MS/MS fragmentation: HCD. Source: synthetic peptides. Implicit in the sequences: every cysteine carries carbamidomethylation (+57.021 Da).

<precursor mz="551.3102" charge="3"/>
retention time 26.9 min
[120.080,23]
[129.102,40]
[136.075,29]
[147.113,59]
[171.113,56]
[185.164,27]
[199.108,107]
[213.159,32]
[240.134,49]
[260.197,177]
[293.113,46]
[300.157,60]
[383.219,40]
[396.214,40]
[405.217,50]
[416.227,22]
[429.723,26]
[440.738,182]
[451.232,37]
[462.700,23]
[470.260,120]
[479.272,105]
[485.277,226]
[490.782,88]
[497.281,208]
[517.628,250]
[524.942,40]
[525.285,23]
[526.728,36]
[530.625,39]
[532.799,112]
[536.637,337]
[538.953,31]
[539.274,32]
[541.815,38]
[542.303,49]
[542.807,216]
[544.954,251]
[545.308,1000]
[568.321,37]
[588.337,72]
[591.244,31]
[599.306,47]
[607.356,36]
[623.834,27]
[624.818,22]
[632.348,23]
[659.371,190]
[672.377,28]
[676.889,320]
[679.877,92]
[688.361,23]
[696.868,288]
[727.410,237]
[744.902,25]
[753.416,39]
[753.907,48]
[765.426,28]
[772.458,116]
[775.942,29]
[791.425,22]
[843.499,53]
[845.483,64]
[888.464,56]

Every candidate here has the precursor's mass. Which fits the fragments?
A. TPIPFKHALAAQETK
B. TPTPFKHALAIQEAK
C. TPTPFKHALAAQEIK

TPTPFKHALAAQEIK, labeled C.

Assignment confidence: firm
Assignments: {"120.080": "immonium F", "129.102": "y1-H2O", "147.113": "y1", "171.113": "a2", "199.108": "b2", "260.197": "y2", "300.157": "b3", "396.214": "b7-H2O++", "405.217": "b7++", "440.738": "b8++", "485.277": "y13+++", "490.782": "y9++", "497.281": "b9++", "517.628": "y14+++", "532.799": "b10++", "545.308": "precursor-H2O+++", "568.321": "b11++", "588.337": "y5", "623.834": "b12-NH3++", "632.348": "b12++", "659.371": "y6", "672.377": "b6", "676.889": "y12++", "688.361": "b13-NH3++", "696.868": "b13++", "727.410": "y13++", "744.902": "b14-NH3++", "753.416": "b14++", "772.458": "y7", "775.942": "y14++", "791.425": "b7-H2O", "843.499": "y8"}